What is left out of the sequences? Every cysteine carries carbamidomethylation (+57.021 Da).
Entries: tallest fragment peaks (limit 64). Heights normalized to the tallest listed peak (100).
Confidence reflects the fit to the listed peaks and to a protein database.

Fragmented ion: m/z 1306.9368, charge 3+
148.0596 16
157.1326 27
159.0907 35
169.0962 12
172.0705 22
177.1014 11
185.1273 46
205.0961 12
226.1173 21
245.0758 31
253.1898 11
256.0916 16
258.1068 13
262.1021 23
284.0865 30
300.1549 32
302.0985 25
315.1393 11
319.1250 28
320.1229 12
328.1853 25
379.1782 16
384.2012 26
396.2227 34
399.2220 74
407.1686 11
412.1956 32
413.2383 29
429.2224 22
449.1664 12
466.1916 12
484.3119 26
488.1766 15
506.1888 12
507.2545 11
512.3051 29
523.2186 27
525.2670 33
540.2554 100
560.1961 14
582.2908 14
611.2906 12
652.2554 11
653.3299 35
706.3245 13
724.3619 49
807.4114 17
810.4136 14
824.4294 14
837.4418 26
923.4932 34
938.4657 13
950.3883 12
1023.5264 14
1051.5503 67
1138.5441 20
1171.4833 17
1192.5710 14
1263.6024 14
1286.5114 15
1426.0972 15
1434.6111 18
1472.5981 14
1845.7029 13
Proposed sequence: ALVDLPAGWQPGIQEGAALWDEEWDKFEDEGFGNE
Confidence: fairly high, 90%
Alternatives: none in contention
Modified residues: none | Calculated monoisotopic mass: 3917.7697 Da | Share of listed intensity explained: 63% | Bonds covered: 14 of 34 | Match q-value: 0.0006 | Residues whose order the peaks leave open: A1-L2, V3-D4, P6-W9, P11-W20, D21-E23, K26-D29, E30-G31
Annotated peaks: 148.0596 is y1; 157.1326 is a2; 159.0907 is imm W; 169.0962 is int. PA; 172.0705 is int. GN; 177.1014 is int. GF-CO; 185.1273 is b2; 205.0961 is int. GF; 226.1173 is int. QP; 245.0758 is y2-NH3; 258.1068 is int. QE; 262.1021 is y2; 302.0985 is y3-NH3; 319.1250 is y3; 328.1853 is int. LVD; 396.2227 is int. QPGI; 399.2220 is b4; 412.1956 is int. WQP; 449.1664 is y4-NH3; 466.1916 is y4; 484.3119 is a5; 506.1888 is y5-NH3; 512.3051 is b5; 525.2670 is int. PGIQE; 540.2554 is int. PAGWQ; 560.1961 is int. WDEE; 652.2554 is y6; 923.4932 is b9; 1051.5503 is b10; 1171.4833 is y10; 1286.5114 is y11; 1426.0972 is y25-NH3^2+; 1434.6111 is y25^2+; 1472.5981 is y12; 1845.7029 is y15

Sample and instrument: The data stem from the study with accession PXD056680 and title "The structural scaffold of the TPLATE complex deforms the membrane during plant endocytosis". Organism(s): Arabidopsis thaliana. Protease for the digest: trypsin.